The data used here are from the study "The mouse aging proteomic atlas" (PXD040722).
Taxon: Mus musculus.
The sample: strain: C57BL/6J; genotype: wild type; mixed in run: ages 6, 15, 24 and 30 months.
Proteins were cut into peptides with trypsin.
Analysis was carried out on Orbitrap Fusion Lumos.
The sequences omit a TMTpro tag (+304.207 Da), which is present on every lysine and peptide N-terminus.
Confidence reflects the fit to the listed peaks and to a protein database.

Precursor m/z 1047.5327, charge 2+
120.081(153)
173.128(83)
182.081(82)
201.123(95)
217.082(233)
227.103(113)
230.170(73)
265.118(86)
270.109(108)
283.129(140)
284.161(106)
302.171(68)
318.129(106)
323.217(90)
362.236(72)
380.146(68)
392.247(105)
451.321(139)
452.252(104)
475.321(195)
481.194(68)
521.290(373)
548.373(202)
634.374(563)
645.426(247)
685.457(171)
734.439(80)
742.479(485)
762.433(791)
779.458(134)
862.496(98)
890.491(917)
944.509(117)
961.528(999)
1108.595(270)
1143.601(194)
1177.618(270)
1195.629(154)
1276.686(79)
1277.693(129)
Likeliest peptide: SELQQAFSVTSLTDTY (confidence 0.99)
Modifications: only the fixed ones | Calculated monoisotopic mass: 2093.0489 Da | Intensity explained: 71% | Backbone bonds with an ion: 10 of 15 | From protein: Beta-mannosidase (Manba, Q8K2I4) | Observed mass: 2093.051 Da | Stretches of unproven order: V9-D14
Peak identities:
imm. F 120.081
internal-VT-CO 173.128
y1 182.081
internal-VT 201.123
internal-TD 217.082
y2-H2O 265.118
y2 283.129
internal-TSL-H2O 284.161
internal-TSL 302.171
internal-TDT 318.129
y3-H2O 380.146
b1 392.247
y4-H2O 481.194
b2 521.290
b3 634.374
a4 734.439
b4 762.433
a5 862.496
b5 890.491
b6-NH3 944.509
b6 961.528
b7 1108.595
b8-H2O 1177.618
b8 1195.629
b9-H2O 1276.686